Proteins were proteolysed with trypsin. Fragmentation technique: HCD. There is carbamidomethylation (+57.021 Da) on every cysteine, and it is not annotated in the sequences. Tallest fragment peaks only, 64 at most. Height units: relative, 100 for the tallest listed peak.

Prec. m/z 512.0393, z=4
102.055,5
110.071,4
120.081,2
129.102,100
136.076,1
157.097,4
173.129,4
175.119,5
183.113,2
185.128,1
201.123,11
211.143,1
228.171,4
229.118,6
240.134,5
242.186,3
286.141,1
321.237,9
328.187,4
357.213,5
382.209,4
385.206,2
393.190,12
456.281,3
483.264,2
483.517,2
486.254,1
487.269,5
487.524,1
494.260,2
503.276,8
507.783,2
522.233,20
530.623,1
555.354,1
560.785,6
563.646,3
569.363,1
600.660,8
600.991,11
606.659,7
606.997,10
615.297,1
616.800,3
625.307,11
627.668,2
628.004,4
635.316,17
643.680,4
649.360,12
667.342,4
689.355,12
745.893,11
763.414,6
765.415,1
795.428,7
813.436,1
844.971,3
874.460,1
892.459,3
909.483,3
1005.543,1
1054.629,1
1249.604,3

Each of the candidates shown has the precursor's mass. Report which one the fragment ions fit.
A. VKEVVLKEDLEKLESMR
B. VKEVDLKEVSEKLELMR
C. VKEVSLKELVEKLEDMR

A = VKEVVLKEDLEKLESMR.

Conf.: high
Peak identities: {"immonium E": 102.06, "y1": 175.12, "internal-EV-CO": 201.12, "b2-NH3": 211.14, "b2": 228.17, "internal-EV": 229.12, "internal-LK": 242.19, "internal-EVV": 328.19, "b3": 357.21, "y6(2+)": 382.21, "y3": 393.19, "b4": 456.28, "internal-LKED": 486.25, "y16(4+)": 487.27, "y16(4+) 13C": 487.52, "y8-H2O(2+)": 494.26, "y8(2+)": 503.28, "prec-NH3(4+)": 507.78, "y4": 522.23, "y13(3+)": 530.62, "b5": 555.35, "y9(2+)": 560.79, "y14(3+)": 563.65, "y15(3+)": 606.66, "y15(3+) 13C": 607.00, "y10-NH3(2+)": 616.80, "y10(2+)": 625.31, "y5": 635.32, "y16(3+)": 649.36, "y11(2+)": 689.36, "y12(2+)": 745.89, "y6": 763.41, "y13(2+)": 795.43, "y14(2+)": 844.97, "y7": 892.46, "y15(2+)": 909.48, "y8": 1005.54, "y10": 1249.60}